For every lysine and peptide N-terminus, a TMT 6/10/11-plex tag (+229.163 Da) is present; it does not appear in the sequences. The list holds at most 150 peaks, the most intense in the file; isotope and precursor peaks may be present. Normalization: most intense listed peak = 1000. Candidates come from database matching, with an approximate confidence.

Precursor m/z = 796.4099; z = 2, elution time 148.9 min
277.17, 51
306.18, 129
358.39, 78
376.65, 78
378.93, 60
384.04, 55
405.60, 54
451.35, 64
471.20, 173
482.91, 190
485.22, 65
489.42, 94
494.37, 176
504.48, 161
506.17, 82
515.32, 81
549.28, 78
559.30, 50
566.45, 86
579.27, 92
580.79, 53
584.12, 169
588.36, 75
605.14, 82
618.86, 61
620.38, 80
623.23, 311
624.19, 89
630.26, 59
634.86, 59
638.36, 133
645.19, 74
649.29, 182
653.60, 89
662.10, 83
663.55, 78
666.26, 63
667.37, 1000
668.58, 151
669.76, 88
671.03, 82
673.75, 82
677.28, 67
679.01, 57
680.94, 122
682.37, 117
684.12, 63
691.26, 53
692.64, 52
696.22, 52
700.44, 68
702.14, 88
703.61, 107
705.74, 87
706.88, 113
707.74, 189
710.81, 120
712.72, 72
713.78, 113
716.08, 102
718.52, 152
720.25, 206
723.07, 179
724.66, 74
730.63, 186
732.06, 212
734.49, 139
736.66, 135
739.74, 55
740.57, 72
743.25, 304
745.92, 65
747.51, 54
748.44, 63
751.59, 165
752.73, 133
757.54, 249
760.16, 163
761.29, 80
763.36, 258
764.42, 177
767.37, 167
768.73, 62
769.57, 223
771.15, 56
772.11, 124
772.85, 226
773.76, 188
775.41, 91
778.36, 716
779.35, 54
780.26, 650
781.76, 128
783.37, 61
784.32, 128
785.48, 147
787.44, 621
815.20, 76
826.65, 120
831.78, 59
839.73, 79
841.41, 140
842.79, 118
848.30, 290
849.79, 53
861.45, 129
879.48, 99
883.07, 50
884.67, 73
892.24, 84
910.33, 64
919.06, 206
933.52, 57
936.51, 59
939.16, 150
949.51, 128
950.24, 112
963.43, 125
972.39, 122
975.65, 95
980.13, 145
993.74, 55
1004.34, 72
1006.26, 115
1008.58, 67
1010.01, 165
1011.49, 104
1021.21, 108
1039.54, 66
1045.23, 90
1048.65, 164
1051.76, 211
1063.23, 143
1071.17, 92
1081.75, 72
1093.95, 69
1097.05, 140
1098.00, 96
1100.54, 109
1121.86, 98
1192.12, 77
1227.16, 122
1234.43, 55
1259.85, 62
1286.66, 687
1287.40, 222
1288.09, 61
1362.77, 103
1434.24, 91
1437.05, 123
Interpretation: QLLEQMQADMR (prob. 99%)
Mods: only the fixed ones
Formula: C63[13C]4H115N18[15N]O21S2
Calculated mass: 1590.8061 Da
Peak labels:
- 306.18: y2
- 358.39: b1
- 471.20: b2
- 566.45: b3-H2O
- 620.38: y5
- 787.44: parent-H2O++
- 841.41: b5
- 879.48: y7
- 972.39: b6
- 1100.54: b7
- 1286.66: b9

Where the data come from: Cleavage enzyme: trypsin. Instrument used: Orbitrap Fusion Lumos. Fragmentation used: CID. Fragment masses are of low resolution, good to about 0.5 m/z.